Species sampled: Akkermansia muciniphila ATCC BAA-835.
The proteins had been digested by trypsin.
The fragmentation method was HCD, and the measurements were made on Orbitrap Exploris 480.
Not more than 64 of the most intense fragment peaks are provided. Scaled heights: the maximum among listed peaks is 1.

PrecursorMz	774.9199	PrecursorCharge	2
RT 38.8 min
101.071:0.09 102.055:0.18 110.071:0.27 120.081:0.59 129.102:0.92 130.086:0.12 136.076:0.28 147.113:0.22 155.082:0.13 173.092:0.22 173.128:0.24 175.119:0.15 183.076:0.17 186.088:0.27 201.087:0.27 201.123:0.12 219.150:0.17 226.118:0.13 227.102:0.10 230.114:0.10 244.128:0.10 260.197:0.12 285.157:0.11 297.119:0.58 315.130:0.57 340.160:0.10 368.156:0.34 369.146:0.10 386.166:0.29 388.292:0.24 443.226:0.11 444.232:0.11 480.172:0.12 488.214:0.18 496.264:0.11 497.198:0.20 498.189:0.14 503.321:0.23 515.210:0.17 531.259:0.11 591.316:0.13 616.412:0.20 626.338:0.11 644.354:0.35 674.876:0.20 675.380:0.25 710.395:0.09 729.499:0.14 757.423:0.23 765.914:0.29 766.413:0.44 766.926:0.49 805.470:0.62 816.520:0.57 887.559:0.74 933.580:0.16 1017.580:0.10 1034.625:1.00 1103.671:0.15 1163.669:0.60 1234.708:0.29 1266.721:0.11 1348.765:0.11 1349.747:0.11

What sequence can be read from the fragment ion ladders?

With m/z 774.9199 and charge 2+, the precursor has a neutral mass of 1547.825 Da.

y ladder, starting at 19.018 for water plus a proton, read from the C-terminus:
y1 147.113: +128.095 = K
y2 260.197: +113.084 = L/I
y3 388.292: +128.095 = K
y4 503.321: +115.029 = D
y 816.520: +313.199 = a gap of unknown composition
y 887.559: +71.039 = A
y 1034.625: +147.066 = F
y 1163.669: +129.044 = E
y 1234.708: +71.039 = A
y 1348.765: +114.057 = N
How far from the last y ion to MH+? 200.07 = a mass that would fit A + E, or C + P

b series, read from the N-terminus, starting from a proton (1.007):
b2 201.087: +200.080 = a mass that would fit A + E, or C + P
b3 315.130: +114.043 = N
b4 386.166: +71.036 = A
b5 515.210: +129.044 = E

From these steps alone: <gap 200.080>NAEFA<gap 313.199>DKLK. I and L are not distinguished.

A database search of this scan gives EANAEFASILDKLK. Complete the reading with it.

200.080 Da is EA, whose residues add up to 200.080.
313.199 Da is SIL, whose residues add up to 313.200.
Total: 1547.820 Da calculated, 1547.825 Da from the precursor.

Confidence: near certain
Matched peaks: 102.055 [a1], 120.081 [imm F], 129.102 [y1-H2O], 130.086 [y1-NH3], 147.113 [y1], 173.092 [a2], 173.128 [internal SI-CO], 183.076 [b2-H2O], 186.088 [internal AN], 201.087 [b2], 201.123 [internal SI], 244.128 [internal DK], 260.197 [y2], 297.119 [b3-H2O], 315.130 [b3], 368.156 [b4-H2O], 369.146 [b4-NH3], 386.166 [b4], 388.292 [y3], 497.198 [b5-H2O], 498.189 [b5-NH3], 503.321 [y4], 515.210 [b5], 674.876 [y12 2+], 675.380 [y12 2+ 13C], 710.395 [y13 2+], 765.914 [p-H2O 2+], 766.413 [p-NH3 2+], 816.520 [y7], 887.559 [y8], 1034.625 [y9], 1163.669 [y10], 1234.708 [y11], 1348.765 [y12]